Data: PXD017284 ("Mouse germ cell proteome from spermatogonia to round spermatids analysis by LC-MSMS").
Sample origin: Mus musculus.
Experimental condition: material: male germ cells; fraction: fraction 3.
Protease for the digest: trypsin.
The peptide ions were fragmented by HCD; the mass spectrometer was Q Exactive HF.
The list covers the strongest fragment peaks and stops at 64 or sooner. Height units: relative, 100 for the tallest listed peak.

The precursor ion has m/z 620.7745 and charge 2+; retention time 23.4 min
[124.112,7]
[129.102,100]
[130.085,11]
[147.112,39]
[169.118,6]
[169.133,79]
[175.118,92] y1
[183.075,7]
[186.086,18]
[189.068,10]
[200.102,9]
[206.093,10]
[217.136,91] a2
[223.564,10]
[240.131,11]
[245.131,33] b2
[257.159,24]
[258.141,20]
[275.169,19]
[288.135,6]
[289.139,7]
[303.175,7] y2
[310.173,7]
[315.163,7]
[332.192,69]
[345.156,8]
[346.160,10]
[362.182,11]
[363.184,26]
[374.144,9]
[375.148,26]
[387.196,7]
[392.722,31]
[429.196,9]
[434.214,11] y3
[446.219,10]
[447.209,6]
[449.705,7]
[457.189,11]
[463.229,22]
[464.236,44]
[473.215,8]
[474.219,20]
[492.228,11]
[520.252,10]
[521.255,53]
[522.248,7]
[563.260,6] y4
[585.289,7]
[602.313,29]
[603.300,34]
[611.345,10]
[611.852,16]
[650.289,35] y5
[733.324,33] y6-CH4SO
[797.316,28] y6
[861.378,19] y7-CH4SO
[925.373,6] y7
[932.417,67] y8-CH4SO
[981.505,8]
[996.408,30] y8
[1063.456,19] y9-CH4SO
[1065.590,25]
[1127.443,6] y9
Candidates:
- IMAQM[Oxidation]SEMQR, 99%
Modified residues: oxidation on M5
Elemental formula: C48H85N15O17S3
Bond coverage: 9 of 9
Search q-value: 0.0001
Observed mass: 1239.534 Da